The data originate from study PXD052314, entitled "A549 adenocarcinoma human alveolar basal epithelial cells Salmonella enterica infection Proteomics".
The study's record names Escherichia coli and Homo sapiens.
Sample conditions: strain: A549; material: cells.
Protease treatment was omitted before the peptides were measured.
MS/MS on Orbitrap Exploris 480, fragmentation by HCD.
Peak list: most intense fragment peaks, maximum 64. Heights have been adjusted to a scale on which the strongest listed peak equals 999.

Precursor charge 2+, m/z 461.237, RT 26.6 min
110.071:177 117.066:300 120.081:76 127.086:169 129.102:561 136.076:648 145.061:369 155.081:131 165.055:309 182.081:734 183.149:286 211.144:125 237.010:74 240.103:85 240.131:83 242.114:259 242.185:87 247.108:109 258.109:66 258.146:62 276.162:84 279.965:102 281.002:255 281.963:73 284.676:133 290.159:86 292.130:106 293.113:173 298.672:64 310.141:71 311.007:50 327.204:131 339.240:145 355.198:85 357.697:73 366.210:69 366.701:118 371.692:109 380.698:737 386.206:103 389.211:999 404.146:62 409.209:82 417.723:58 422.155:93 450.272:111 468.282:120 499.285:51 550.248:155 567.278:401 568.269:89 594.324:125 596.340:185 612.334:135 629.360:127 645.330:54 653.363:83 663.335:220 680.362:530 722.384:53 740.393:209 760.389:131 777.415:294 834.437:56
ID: SGPLKEQY (confidence 99%)
Modified residues: none | Chemical formula: C41H64N10O14 | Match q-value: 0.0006 | Source protein: Phosphomevalonate kinase (PMVK, Q15126) | Location: 44-51
Interpreted peaks:
y1	182.08
y2	310.14
y4	567.28
y5	680.36
y6	777.42
y6^2+	389.21
y7	834.44
y7^2+	417.72
b2	145.06
b3	242.11
b4	355.20
b6	612.33
b7	740.39
y2-H2O	292.13
y2-NH3	293.11
y3-NH3	422.16
y4-NH3	550.25
y5-NH3	663.34
y6-NH3	760.39
y6-NH3^2+	380.70
y7-NH3^2+	409.21
b6-H2O	594.32
b7-H2O	722.38
a2	117.07
a4	327.20
internal GP-CO	127.09
internal GP	155.08
internal PL-CO	183.15
internal PL	211.14
internal LK	242.19
internal EQ	258.11
internal KE	258.15
internal PLK	339.24
internal KEQ	386.21
internal PLKE	468.28
internal LKEQ	499.29
internal PLKEQ	596.34
immonium Y	136.08